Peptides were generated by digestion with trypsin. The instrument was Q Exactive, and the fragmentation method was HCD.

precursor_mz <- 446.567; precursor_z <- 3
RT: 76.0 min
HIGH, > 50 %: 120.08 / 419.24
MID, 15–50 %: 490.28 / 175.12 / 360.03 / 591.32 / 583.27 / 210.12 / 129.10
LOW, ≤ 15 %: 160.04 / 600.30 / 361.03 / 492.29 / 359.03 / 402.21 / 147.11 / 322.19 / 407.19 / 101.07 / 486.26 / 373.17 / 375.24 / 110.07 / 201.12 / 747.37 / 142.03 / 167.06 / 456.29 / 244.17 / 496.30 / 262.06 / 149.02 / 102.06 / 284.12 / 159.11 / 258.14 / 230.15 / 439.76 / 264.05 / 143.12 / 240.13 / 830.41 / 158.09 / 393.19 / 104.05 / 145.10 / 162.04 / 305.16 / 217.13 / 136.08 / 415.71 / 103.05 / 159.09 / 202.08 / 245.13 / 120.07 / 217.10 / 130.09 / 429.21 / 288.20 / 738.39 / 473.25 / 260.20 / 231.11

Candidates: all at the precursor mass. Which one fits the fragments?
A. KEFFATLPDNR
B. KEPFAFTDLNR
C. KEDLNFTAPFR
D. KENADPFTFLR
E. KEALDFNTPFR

Answer: C, KEDLNFTAPFR. Matching b and y ions: 2 for A, 2 for B, 12 for C, 3 for D and 5 for E.

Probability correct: 99%
Annotation:
* 175.12 = y1
* 322.19 = y2
* 419.24 = y3
* 210.12 = y3(2+)
* 490.28 = y4
* 591.32 = y5
* 738.39 = y6
* 258.14 = b2
* 373.17 = b3
* 486.26 = b4
* 600.30 = b5
* 747.37 = b6
* 158.09 = y1-17
* 305.16 = y2-17
* 402.21 = y3-17
* 473.25 = y4-17
* 240.13 = b2-18
* 583.27 = b5-17
* 830.41 = b7-18
* 415.71 = b7-18(2+)
* 230.15 = a2
* 217.13 = internal PF-28
* 245.13 = internal PF
* 102.06 = Imm-E
* 120.08 = Imm-F